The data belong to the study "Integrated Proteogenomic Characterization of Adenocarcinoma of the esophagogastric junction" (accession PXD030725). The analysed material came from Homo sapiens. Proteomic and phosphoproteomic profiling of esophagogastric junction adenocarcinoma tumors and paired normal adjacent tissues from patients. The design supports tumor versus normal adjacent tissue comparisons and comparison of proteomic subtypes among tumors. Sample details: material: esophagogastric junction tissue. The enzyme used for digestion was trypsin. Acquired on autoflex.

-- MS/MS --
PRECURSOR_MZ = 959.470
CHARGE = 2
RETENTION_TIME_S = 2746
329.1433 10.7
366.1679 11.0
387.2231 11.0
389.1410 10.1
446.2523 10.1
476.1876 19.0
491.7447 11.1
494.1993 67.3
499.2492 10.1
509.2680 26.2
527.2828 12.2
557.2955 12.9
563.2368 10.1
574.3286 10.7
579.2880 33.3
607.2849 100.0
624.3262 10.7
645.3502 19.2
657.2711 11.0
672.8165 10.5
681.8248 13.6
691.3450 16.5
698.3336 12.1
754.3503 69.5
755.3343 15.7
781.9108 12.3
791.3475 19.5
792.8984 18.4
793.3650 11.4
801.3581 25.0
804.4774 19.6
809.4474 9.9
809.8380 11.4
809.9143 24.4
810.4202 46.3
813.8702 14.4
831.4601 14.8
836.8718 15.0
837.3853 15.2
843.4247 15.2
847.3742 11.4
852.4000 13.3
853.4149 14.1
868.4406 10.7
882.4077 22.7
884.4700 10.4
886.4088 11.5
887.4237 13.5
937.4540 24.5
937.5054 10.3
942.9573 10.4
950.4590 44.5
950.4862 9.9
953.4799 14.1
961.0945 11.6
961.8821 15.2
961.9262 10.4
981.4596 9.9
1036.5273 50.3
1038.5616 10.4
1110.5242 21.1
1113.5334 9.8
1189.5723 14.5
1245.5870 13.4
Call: SPDGHLFQVEYAQEAVK (prob. 99%)
Modifications: none
Molecular formula: C86H128N22O28
Calculated mass: 1916.9268 Da
Matched intensity: 56%
Bonds covered: 13 of 16
Measured neutral mass: 1916.925 Da
Termini: one end was not made by the enzyme
Order taken from the database: S1-D3, G4-H5
Peaks accounted for:
329.1433	int. AQE
446.2523	y4
476.1876	b5-18
494.1993	b5
557.2955	y5-17
574.3286	y5
579.2880	a6
607.2849	b6
645.3502	y6
672.8165	b12(2+)
754.3503	b7
801.3581	b14(2+)
809.9143	y14(2+)
810.4202	y14(2+) M+1
836.8718	b15(2+)
882.4077	b8
886.4088	b16(2+)
937.4540	y8
950.4590	p-18(2+)
953.4799	a9
981.4596	b9
1036.5273	y9
1110.5242	b10